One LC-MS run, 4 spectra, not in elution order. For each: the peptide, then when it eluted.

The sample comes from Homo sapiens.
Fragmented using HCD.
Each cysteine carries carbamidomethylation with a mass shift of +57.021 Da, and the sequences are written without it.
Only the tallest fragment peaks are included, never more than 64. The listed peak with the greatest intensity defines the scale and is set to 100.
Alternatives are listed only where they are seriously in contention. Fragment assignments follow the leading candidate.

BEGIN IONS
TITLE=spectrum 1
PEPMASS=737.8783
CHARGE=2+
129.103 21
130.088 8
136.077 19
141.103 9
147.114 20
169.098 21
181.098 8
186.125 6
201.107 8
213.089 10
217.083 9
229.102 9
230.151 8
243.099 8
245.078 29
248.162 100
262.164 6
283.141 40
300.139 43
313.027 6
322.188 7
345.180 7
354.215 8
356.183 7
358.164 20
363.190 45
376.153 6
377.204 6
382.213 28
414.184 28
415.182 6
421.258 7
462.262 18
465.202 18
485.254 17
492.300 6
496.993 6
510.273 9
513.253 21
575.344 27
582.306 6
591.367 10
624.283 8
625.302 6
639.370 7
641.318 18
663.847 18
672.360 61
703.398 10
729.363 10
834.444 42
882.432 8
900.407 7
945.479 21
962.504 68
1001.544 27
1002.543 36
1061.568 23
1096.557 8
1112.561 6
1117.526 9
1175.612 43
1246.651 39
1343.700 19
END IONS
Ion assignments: 147.114: y1+ +K, 248.162: y2+ +T, 363.190: y3+ +D, 462.262: y4+ +V, 575.344: y5+ +L, 703.398: y6+ +Q, 834.444: y7+ +M, 962.504: y8+ +Q, 1061.568: y9+ +V, 1175.612: y10+ +N, 1246.651: y11+ +A, 1343.700: y12+ +P, 672.360: y12++, 229.102: b2+ +MP, 300.139: b3+ +A, 414.184: b4+ +N, 513.253: b5+ +V, 641.318: b6+ +Q, 900.407: b8+ +MQ, 1112.561: b10+ +LV, 129.103: y1-H2O+, 130.088: y1-NH3+, 230.151: y2-H2O+, 345.180: y3-H2O+, 945.479: y8-NH3+, 663.847: y12-NH3++, 624.283: b6-NH3+, 201.107: a2+, 485.254: a5+, 729.363: precursor-NH3++, 141.103: int(PA-CO), 169.098: int(PA), 217.083: int(DT), 283.141: int(PAN), 382.213: int(PANV), 510.273: int(PANVQ)
First choice: MPANVQMQLVDTK
Posterior probability: 99%
Elution time: 42.3 minutes

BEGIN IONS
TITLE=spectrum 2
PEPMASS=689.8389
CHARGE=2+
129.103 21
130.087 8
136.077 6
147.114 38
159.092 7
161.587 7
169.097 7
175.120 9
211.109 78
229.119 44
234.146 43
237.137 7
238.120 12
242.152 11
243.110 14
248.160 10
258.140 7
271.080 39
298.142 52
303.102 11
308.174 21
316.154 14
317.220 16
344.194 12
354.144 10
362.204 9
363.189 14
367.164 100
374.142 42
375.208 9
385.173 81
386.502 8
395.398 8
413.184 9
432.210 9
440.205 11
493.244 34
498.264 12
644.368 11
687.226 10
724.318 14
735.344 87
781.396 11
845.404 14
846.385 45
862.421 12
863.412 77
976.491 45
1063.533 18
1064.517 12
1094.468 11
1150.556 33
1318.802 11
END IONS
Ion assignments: 147.114: y1+ +K, 234.146: y2+ +S, 362.204: y3+ +Q, 493.244: y4+ +M, 735.344: y6+ +NQ, 863.412: y7+ +Q, 432.210: y7++, 976.491: y8+ +I, 1063.533: y9+ +S, 1150.556: y10+ +S, 229.119: b2+ +(+42.01)-SV, 316.154: b3+ +S, 129.103: y1-H2O+, 130.087: y1-NH3+, 344.194: y3-H2O+, 845.404: y7-H2O+, 846.385: y7-NH3+, 211.109: b2-H2O+, 298.142: b3-H2O+, 385.173: b4-H2O+, 498.264: b5-H2O+, 242.152: int(IQ), 243.110: int(QN)
First choice: (+42.01)-SVSSIQNQMQSK
Posterior probability: 99%
Elution time: 38.4 minutes

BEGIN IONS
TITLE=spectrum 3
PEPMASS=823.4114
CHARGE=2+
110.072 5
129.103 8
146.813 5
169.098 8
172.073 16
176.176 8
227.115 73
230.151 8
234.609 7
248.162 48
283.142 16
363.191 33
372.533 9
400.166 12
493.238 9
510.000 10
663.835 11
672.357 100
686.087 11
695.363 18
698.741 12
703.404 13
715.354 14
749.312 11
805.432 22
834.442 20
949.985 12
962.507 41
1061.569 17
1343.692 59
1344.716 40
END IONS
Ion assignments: 248.162: y2+ +TK, 363.191: y3+ +D, 703.404: y6+ +QLV, 834.442: y7+ +M, 962.507: y8+ +Q, 1061.569: y9+ +V, 1343.692: y12+ +PAN, 672.357: y12++, 172.073: b3+ +GGG, 400.166: b5+ +MP, 129.103: y1-H2O+, 230.151: y2-H2O+, 663.835: y12-NH3++, 169.098: int(PA), 283.142: int(PAN)
First choice: GGGMPANVQMQLVDTK
Posterior probability: 99%
Elution time: 44.0 minutes

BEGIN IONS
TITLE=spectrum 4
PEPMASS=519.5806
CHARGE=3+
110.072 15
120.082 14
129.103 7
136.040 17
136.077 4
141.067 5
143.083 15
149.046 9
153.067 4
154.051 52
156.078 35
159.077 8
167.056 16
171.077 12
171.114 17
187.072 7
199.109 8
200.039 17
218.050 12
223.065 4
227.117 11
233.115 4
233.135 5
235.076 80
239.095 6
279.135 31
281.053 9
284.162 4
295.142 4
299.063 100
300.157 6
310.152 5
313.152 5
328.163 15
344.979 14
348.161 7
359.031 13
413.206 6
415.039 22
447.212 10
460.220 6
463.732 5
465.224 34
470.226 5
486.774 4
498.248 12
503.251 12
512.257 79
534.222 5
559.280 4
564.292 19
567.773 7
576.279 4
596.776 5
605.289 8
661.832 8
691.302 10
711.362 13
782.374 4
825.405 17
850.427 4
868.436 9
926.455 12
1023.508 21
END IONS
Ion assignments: 156.078: y1+ +H, 227.117: y2+ +A, 328.163: y3+ +T, 465.224: y4+ +H, 233.115: y4++, 564.292: y5+ +V, 711.362: y6+ +F, 825.405: y7+ +N, 413.206: y7++, 926.455: y8+ +T, 463.732: y8++, 1023.508: y9+ +P, 512.257: y9++, 605.289: y11++ +GE, 661.832: y12++ +I, 235.076: b2+ +SM(+15.99), 348.161: b3+ +I, 534.222: b5+ +GE, 310.152: y3-H2O+, 447.212: y4-H2O+, 503.251: y9-H2O++, 567.773: y10-H2O++, 596.776: y11-NH3++, 171.077: b2-CH4SO+, 284.162: b3-CH4SO+, 470.226: b5-CH4SO+, 782.374: b8-CH4SO+, 498.248: precursor-CH4SO+++, 159.077: int(GE-CO), 171.114: int(IG), 187.072: int(GE), 199.109: int(PT), 295.142: int(PTN-H2O), 300.157: int(IGE), 313.152: int(PTN), 460.220: int(PTNF), 110.072: imm H, 120.082: imm F
First choice: SM(+15.99)IGEPTNFVHTAH
Posterior probability: 99%
Elution time: 35.2 minutes